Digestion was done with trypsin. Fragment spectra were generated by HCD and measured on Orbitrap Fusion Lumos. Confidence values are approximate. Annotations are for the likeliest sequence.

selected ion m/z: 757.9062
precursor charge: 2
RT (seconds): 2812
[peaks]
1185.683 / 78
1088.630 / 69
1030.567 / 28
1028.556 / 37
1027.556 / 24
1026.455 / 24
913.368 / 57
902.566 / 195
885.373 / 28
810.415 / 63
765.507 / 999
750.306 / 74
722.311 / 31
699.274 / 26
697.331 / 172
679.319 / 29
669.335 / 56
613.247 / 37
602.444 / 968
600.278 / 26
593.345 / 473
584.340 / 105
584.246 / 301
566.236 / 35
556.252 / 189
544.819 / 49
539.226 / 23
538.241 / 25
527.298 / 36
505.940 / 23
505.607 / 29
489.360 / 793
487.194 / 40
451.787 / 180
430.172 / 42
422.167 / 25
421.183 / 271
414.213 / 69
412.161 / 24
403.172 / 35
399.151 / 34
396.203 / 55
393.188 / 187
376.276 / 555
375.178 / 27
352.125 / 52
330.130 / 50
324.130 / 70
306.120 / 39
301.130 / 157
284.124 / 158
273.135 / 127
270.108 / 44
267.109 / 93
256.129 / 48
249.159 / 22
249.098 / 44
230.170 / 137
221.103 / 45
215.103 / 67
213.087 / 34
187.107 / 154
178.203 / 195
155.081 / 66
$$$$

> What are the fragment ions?
* 376.276 = y1 +K[TMT6plex]
* 489.360 = y2 +I
* 602.444 = y3 +I
* 765.507 = y4 +Y
* 902.566 = y5 +H
* 451.787 = y5^2
* 1088.630 = y7 +GE
* 544.819 = y7^2
* 1185.683 = y8 +P
* 593.345 = y8^2
* 215.103 = b2 +DV
* 330.130 = b3 +D
* 613.247 = b6 +PGE
* 750.306 = b7 +H
* 913.368 = b8 +Y
* 1026.455 = b9 +I
* 584.340 = y8-18^2
* 187.107 = a2
* 722.311 = a7
* 885.373 = a8
* 155.081 = int(PG)
* 213.087 = int(DP)
* 249.098 = int(EH-18)
* 267.109 = int(EH)
* 270.108 = int(DPG)
* 273.135 = int(HY-28)
* 284.124 = int(PGE)
* 301.130 = int(HY)
* 306.120 = int(GEH-18)
* 324.130 = int(GEH)
* 399.151 = int(DPGE)
* 412.161 = int(EHY-18)
* 414.213 = int(HYI)
* 421.183 = int(PGEH)
* 430.172 = int(EHY)
* 487.194 = int(GEHY)
* 527.298 = int(HYII)
* 584.246 = int(PGEHY)
* 697.331 = int(PGEHYI)
* 230.170 = cleaved tag

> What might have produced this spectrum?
{"DVDPGEHYIIK[TMT6plex]": "99%"}